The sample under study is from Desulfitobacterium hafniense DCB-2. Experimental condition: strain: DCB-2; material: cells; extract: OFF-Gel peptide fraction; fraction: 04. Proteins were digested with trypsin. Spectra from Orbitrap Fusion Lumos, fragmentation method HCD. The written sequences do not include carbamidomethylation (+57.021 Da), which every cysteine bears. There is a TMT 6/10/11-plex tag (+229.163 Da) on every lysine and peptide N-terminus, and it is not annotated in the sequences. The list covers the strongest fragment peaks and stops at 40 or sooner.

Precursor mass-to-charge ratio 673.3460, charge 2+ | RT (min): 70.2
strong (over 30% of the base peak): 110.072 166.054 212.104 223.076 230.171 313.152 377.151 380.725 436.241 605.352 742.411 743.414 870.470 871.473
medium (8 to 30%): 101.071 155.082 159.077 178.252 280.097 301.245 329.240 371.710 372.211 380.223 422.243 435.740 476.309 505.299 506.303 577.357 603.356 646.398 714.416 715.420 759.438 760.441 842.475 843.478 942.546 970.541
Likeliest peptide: VFEHQVPGGM[Oxidation], probability 0.98
Modified residues: oxidation on M10
Molecular formula: C57[13C]4H93N14[15N]O17S
Calculated monoisotopic mass: 1344.6699 Da
Explained intensity: 60%
Order not fixed by the main ion series: none
Interpreted peaks:
  101.071 imm. Q
  110.072 imm. H
  155.082 internal-PG
  159.077 y2-CH4SO
  166.054 y1
  212.104 internal-PGG
  223.076 y2
  230.171 tag ion
  280.097 y3
  301.245 a1
  313.152 y4-CH4SO
  329.240 b1
  377.151 y4
  435.740 b5++
  476.309 b2
  577.357 a3
  605.352 b3
  714.416 a4
  742.411 b4
  842.475 a5
  870.470 b5